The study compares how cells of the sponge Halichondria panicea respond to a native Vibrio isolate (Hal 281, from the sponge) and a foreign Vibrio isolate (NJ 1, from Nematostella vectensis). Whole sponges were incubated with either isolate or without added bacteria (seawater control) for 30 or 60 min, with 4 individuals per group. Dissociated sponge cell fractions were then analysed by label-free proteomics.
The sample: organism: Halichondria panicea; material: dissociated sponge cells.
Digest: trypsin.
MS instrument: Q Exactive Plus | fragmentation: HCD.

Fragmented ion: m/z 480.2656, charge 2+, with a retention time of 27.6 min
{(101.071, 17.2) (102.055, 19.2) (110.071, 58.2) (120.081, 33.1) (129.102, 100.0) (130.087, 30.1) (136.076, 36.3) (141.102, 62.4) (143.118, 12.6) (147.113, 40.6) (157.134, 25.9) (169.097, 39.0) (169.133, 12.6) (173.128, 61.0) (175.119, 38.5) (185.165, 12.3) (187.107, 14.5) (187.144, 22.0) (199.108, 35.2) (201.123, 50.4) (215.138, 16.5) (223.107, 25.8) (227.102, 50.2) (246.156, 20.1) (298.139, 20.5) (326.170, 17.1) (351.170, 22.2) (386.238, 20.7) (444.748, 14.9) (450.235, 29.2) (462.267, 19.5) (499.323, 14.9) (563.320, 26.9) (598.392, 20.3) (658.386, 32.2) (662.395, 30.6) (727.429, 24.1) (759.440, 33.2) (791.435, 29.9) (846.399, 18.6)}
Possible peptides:
1. APEVIVGM(ox)K (confidence 0.99)
Elemental formula: C42H74N10O13S; Precursor error: +0.9 ppm; Observed mass: 958.517 Da; Order taken from the database: G7-M8
Fragment matches:
ion	m/z
y1-H2O	129.102
a2	141.102
y1	147.113
b2	169.097
y6	662.395
y1-NH3	130.087
y7	791.435
y4	450.235
y5	563.320
y3	351.170
y4-CH4SO	386.238
b3	298.139
y6-CH4SO	598.392
imm E	102.055
internal PEV	326.170
y8²⁺	444.748
y5-CH4SO	499.323